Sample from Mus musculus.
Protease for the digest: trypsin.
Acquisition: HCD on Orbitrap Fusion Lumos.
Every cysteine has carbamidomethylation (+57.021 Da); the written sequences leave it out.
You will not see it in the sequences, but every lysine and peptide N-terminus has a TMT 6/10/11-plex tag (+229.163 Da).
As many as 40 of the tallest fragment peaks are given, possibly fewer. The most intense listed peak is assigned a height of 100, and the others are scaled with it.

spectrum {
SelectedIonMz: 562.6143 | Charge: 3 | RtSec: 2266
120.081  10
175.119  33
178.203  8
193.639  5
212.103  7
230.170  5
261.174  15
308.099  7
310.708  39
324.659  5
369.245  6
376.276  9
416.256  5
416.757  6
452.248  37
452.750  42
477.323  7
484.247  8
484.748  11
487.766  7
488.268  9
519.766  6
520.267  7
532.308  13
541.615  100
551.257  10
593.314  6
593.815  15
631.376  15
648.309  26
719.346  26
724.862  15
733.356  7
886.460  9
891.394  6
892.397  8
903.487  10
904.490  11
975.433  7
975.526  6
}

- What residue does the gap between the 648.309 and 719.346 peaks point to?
  That is a gap of 71.037, so it matches alanine (A) (residue mass 71.037).

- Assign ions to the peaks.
  175.12: y1, 551.26: y4, 648.31: y5, 324.66: y5^2+, 719.35: y6, 891.39: y8, 193.64: b1^2+, 484.25: b6^2+, 519.77: b7^2+, 532.31: b2-17, 631.38: b3-17, 903.49: b6-64, 120.08: imm F, 230.17: cleaved tag, 520.27: b7^2+ M+1, 904.49: b6-64 M+1

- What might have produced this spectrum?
  RYVM(+15.99)GDAPNFDR, almost certain

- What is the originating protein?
  Glutathione S-transferase Mu 3 (Gstm3, P19639), residues 32 to 43.

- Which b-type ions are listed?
  b1, b6 and b7.

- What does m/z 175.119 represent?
  What appears at m/z 175.119 is y1, namely the last residue (R), charge 1+.